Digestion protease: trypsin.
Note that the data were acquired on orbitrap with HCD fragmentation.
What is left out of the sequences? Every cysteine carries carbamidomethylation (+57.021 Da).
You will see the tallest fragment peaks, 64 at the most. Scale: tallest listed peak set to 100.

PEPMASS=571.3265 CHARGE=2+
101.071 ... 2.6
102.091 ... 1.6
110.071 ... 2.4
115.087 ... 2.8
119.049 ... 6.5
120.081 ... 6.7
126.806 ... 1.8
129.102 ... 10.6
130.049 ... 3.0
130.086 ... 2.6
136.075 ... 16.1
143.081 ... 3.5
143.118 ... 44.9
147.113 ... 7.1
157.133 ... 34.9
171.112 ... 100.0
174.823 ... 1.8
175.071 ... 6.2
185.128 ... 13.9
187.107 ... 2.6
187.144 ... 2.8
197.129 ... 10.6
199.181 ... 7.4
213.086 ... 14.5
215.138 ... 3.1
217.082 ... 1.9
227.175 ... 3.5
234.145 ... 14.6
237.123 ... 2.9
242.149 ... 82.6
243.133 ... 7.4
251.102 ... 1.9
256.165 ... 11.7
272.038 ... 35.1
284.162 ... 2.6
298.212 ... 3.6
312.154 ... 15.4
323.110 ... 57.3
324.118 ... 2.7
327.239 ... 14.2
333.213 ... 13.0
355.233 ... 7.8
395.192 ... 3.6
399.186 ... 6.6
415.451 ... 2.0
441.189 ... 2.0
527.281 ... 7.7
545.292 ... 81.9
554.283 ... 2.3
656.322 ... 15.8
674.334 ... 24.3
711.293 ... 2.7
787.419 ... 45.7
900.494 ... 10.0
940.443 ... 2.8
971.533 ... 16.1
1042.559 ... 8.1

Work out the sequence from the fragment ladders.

Neutral precursor mass: 1140.638 Da, from m/z 571.3265 at charge 2+.

y ladder as read from the C-terminus, with water plus a proton (19.018) as the base:
y1 147.113: +128.095 = K
y2 234.145: +87.032 = S
y3 333.213: +99.068 = V
y5 545.292: +212.079 = a mass that would fit D + P
y6 674.334: +129.042 = E
y7 787.419: +113.085 = L/I
y8 900.494: +113.075 = L/I
y9 971.533: +71.039 = A
MH+ exceeds the last y ion by 170.11, corresponding to a mass that would fit A + V, or G + L/I

The b series goes from the N-terminus, and its starting value is a proton (1.007):
b2 171.112: +170.105 = a mass that would fit A + V, or G + L/I
b3 242.149: +71.037 = A
b4 355.233: +113.084 = L/I

That gives <gap 170.105>ALLE<gap 212.079>VSK; these steps do not settle the rest. L = Leu or Ile.

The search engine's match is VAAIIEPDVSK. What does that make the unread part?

170.105 Da is VA, whose residues add up to 170.106.
212.079 Da is PD, whose residues add up to 212.080.
Calculated mass 1140.639 Da; observed 1140.638 Da.

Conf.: confident
Peak annotations: {"171.11": "b2", "242.15": "b3", "545.29": "y5", "787.42": "y7", "143.12": "a2", "157.13": "int(AI-28)", "674.33": "y6", "971.53": "y9", "656.32": "y6-18", "312.15": "int(PDV)", "234.15": "y2", "213.09": "int(PD)", "327.24": "a4", "185.13": "int(AI)", "333.21": "y3", "256.17": "int(AAI)", "129.10": "y1-18", "900.49": "y8", "355.23": "b4", "527.28": "y5-18", "243.13": "int(IE)", "199.18": "int(II-28)", "147.11": "y1", "399.19": "int(PDVS)", "298.21": "int(AII)", "227.18": "int(II)", "143.08": "int(AA)", "215.14": "int(IE-28)", "115.09": "int(AA-28)", "130.09": "y1-17", "187.11": "int(VS)"}